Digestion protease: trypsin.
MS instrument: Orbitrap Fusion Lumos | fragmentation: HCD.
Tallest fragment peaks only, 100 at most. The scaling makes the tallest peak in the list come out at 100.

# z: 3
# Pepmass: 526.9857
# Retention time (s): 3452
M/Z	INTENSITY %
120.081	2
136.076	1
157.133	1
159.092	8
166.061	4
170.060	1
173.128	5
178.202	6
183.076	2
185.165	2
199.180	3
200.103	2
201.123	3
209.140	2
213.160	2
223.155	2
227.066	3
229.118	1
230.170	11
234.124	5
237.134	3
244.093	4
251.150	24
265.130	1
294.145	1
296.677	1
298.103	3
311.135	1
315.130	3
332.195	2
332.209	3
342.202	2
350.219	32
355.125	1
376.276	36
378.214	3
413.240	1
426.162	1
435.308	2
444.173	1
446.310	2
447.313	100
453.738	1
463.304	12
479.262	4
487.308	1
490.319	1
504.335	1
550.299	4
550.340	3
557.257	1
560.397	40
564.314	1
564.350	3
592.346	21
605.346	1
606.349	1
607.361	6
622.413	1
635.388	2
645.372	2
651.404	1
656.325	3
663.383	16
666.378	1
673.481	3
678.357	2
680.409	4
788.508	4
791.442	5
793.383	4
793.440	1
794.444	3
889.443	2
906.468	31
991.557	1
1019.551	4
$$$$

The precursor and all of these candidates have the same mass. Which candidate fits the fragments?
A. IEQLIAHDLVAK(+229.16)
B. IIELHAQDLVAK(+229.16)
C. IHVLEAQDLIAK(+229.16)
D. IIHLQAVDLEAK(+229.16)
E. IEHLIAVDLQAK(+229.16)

IHVLEAQDLIAK(+229.16) (C).

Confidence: high, 99%
Fragment annotation: 185.17 internal VL-CO, 200.10 internal AQ, 201.12 internal DL-CO, 209.14 internal HV-CO, 213.16 internal VL, 223.16 a(2)+, 229.12 internal DL, 230.17 cleaved tag, 237.13 internal HV, 244.09 internal QD, 251.15 b(2)+, 296.68 b(5)++, 315.13 internal AQD, 332.20 b(6)++, 332.21 b(3)-H2O+, 342.20 internal VLE, 350.22 b(3)+, 376.28 y(1)+, 413.24 internal VLEA, 435.31 a(4)+, 444.17 internal EAQD, 447.31 y(2)+, 453.74 b(8)++, 463.30 b(4)+, 479.26 internal HVLE, 560.40 y(3)+, 564.35 a(5)+, 592.35 b(5)+, 635.39 a(6)+, 645.37 b(6)-H2O+, 663.38 b(6)+, 673.48 y(4)+, 788.51 y(5)+, 791.44 b(7)+, 889.44 b(8)-NH3+, 906.47 b(8)+, 991.56 a(9)+, 1019.55 b(9)+